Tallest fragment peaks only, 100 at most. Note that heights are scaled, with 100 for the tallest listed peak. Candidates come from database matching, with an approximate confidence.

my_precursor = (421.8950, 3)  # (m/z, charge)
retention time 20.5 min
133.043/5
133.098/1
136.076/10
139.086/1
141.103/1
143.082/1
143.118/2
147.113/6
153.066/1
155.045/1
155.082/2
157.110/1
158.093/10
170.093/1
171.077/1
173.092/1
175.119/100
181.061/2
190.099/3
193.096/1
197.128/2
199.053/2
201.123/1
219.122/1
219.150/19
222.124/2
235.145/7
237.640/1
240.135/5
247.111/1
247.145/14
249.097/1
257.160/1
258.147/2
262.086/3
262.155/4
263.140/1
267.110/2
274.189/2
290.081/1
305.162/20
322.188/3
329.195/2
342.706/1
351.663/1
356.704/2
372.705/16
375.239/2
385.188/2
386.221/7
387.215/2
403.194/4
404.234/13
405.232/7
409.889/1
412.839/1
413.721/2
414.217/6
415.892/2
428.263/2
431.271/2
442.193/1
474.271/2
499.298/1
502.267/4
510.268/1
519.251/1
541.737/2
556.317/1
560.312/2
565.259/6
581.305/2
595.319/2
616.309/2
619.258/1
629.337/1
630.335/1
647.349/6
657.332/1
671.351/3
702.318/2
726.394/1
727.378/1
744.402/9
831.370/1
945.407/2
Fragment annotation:
immonium Y: 136.08
y_1: 147.11
b_2-H2O: 240.14
b_2: 258.15
y_6++: 372.71
b_3-H2O: 403.19
y_7-NH3++: 413.72
prec-H2O+++: 415.89
y_3: 431.27
b_4-H2O: 502.27
y_4: 560.31
y_5-H2O: 629.34
y_5: 647.35
y_6-H2O: 726.39
y_6-NH3: 727.38
y_6: 744.40
Peptide call: EKYVPSEQRK, high, 99%
Mods: none
Formula: C55H90N16O18
Calculated monoisotopic mass: 1262.6619 Da
Share of listed intensity explained: 19%
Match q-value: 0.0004
Order not fixed by the main ion series: E1-K2, Y3-V4, Q8-R9
Another precursor seems to contribute: GNDGAVGPR, 2+, precursor 421.71. Ions: y_1 175.12, y_3 329.20, y_4 428.26, y_5 499.30, y_7 671.35

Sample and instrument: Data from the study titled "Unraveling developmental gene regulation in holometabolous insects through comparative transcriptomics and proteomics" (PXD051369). Source species: Bombyx mori. Sample conditions: material: whole animal; time: pupa, day 3 post-pupation; stage: pupa. Digest: trypsin. The measurements used Orbitrap Exploris 480 as the mass spectrometer and HCD for fragmentation.